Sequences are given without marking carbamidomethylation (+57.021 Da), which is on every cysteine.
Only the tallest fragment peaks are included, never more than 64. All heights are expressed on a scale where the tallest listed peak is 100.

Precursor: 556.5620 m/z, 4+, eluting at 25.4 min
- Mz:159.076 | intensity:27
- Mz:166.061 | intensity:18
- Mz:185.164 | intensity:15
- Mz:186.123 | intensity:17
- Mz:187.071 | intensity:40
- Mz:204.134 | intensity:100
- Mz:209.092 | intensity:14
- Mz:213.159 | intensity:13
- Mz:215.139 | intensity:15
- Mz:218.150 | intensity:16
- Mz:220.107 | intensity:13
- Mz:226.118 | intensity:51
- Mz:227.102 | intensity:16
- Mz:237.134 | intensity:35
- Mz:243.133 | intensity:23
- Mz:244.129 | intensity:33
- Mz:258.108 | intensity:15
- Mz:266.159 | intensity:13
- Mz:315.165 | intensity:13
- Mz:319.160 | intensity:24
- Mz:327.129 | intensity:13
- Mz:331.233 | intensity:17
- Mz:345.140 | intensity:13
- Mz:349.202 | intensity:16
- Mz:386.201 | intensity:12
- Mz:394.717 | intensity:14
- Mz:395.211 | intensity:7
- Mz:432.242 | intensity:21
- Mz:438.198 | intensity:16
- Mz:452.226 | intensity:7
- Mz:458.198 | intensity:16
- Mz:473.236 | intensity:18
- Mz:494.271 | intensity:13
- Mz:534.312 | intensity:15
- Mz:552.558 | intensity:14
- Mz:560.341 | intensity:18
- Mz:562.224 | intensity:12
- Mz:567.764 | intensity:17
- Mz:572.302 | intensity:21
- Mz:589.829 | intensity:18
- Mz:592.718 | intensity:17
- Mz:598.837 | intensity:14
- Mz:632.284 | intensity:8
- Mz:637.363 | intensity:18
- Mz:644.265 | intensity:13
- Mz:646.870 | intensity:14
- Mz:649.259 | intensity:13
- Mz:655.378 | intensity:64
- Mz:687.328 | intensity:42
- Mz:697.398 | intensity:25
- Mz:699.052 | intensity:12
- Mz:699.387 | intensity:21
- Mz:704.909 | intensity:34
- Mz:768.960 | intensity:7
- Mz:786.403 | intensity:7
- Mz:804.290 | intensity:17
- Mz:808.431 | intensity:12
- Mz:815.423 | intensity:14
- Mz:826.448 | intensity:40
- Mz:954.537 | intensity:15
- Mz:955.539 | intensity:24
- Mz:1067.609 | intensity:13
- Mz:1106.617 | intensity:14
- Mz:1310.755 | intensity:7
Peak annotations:
y2+	204.134
y11++	655.378
b2-H2O+	226.118
b7+	687.328
internal DA	187.071
y7+	826.448
y12++	704.909
b2+	244.129
internal AS	159.076
y6+	697.398
y3+	319.160
internal LE	243.133
b6+	572.302
y19+++ isotope	699.387
y4+	432.242
y5+	560.341
b5+	473.236
y10-H2O++	589.829
y2-H2O+	186.123
y6++	349.202
b2-NH3+	227.102
internal VL-CO	185.164
y8+	954.537
internal LE-CO	215.139
y9++	534.312
internal DAA	258.108
y10++	598.837
y11-NH3++	646.870
b8+	815.423
y9+	1067.609
internal HKLD	494.271
internal VL	213.159
b3+	315.165
internal HK	266.159
internal DAAS	345.140
b4+	386.201
y7-H2O+	808.431
y19+++	699.052
y13++	768.960
Candidate peptides:
* KDAASVDKVLELKEHKLDGK, 99%
PTMs: none
Formula: C97H167N27O32
Theoretical neutral mass: 2222.2270 Da
Bond coverage: 18 of 19
Source protein: Heterogeneous nuclear ribonucleoprotein D-like (HNRNPDL, O14979)
Residues: 197-216
Precursor neutral mass: 2222.219 Da

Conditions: Sample: Homo sapiens. Experimental condition: clinical group: rheumatoid arthritis; material: CD4+ T cells; method: LC-MS/MS Q Exactive. Fragment ions were generated by HCD.